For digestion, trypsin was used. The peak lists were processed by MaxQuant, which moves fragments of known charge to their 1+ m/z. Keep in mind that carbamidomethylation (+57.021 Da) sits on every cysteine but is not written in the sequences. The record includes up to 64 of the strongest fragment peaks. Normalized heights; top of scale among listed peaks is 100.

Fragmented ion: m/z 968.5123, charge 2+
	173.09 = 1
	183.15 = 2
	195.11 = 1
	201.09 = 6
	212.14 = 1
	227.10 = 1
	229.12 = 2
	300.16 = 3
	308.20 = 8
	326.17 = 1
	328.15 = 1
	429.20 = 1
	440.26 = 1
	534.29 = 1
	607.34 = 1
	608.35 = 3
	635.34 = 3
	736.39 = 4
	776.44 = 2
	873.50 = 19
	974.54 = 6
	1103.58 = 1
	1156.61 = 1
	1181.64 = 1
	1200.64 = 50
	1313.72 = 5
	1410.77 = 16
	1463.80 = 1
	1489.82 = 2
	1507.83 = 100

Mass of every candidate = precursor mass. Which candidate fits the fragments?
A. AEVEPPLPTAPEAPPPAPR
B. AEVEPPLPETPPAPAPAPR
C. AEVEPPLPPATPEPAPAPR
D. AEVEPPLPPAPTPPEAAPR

B
Number of matched b and y ions: 10 for A, 14 for B, 11 for C and 9 for D.

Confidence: 0.99
What each peak is: 1507.83 y15, 1200.64 y12, 873.50 y9, 1410.77 y14, 308.20 int PPL, 201.09 b2, 974.54 y10, 1313.72 y13, 736.39 b7, 300.16 b3, 608.35 y6, 635.34 int PPLPET, 776.44 y8, 229.12 int EV, 1489.82 y15-H2O, 227.10 int EP, 440.26 y4, 1103.58 y11, 328.15 int PET, 195.11 int PP, 534.29 int PPLPE, 173.09 a2, 326.17 int VEP, 429.20 b4